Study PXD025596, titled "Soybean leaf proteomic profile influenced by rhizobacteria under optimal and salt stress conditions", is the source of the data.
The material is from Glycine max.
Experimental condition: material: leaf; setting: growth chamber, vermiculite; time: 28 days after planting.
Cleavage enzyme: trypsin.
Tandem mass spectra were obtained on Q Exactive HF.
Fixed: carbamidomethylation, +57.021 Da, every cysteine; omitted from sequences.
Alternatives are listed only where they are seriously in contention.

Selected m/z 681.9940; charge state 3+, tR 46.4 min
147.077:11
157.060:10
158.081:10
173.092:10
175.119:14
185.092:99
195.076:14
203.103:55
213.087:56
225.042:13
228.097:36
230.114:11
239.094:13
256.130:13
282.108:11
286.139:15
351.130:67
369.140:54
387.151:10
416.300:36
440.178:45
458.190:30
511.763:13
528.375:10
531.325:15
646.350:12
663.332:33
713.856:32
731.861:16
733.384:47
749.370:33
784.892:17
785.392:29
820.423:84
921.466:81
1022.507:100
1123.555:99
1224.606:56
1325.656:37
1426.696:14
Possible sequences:
#1 ETSSAAATTTTTTSSDDKIR (confident)
Modified residues: none
Elemental formula: C80H138N24O38
Error: -0.1 ppm
Matched intensity: 68%
Bonds covered: 14 of 19
Protein: Uncharacterized protein (LOC100779950, I1LZV0)
Position in protein: 50-69
Taxon: Glycine max
Neutral mass: 2042.960 Da
Fragment annotation:
147.077:11 "none"
157.060:10 "none"
158.081:10 "none"
173.092:10 "internal AT"
175.119:14 "y1"
185.092:99 "none"
195.076:14 "none"
203.103:55 "a2"
213.087:56 "b2-H2O"
225.042:13 "none"
228.097:36 "none"
230.114:11 "internal SAA"
239.094:13 "none"
256.130:13 "none"
282.108:11 "none"
286.139:15 "none"
351.130:67 "none"
369.140:54 "none"
387.151:10 "b4-H2O"
416.300:36 "y3"
440.178:45 "none"
458.190:30 "b5-H2O"
511.763:13 "y9++"
528.375:10 "none"
531.325:15 "y4"
646.350:12 "y5"
663.332:33 "y12++"
713.856:32 "y13++"
731.861:16 "none"
733.384:47 "y6"
749.370:33 "y14++"
784.892:17 "y15++"
785.392:29 "y15++ M+1"
820.423:84 "y7"
921.466:81 "y8"
1022.507:100 "y9"
1123.555:99 "y10"
1224.606:56 "y11"
1325.656:37 "y12"
1426.696:14 "y13"